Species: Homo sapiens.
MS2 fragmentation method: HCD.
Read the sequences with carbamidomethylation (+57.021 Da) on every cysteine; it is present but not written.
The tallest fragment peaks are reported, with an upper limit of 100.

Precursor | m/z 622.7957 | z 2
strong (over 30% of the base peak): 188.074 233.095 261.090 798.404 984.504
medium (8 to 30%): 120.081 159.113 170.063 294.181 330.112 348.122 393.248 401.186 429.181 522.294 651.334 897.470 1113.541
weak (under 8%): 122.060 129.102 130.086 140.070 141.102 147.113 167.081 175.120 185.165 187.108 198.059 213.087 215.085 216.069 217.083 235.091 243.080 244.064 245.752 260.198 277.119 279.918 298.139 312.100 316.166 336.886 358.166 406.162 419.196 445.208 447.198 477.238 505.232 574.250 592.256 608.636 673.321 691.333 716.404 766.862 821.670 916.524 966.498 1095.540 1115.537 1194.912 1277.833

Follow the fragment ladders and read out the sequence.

The neutral mass is 1243.577 Da for the 2+ precursor at m/z 622.7957.

For the y series, read from the C-terminus and start from water plus a proton (19.018):
y1 147.113: +128.095 = K
y2 294.181: +147.068 = F
y3 393.248: +99.067 = V
y4 522.294: +129.046 = E
y5 651.334: +129.040 = E
y6 798.404: +147.070 = F
y7 897.470: +99.066 = V
y8 984.504: +87.034 = S
y9 1113.541: +129.037 = E
End of the y ladder to MH+: 131.04 = M

b series, read from the N-terminus, starting from a proton (1.007):
b2 261.090: +260.083 = a mass that would fit E + M
b3 348.122: +87.032 = S

The sequence assigned to this spectrum is MESVFEEVFK, and its computed mass is 1243.579 Da.

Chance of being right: 0.99
Explained peaks: 984.504 = y8; 261.090 = b2; 233.095 = a2; 798.404 = y6; 330.112 = b3-H2O; 348.122 = b3; 897.470 = y7; 651.334 = y5; 1113.541 = y9; 294.181 = y2; 522.294 = y4; 429.181 = b4-H2O; 393.248 = y3; 159.113 = internal SV-CO; 120.081 = immonium F; 147.113 = y1; 243.080 = b2-H2O; 505.232 = internal VFEE; 406.162 = internal FEE; 129.102 = y1-H2O; 1095.540 = y9-H2O; 277.119 = internal FE; 966.498 = y8-H2O; 187.108 = internal SV; 130.086 = y1-NH3; 217.083 = internal ES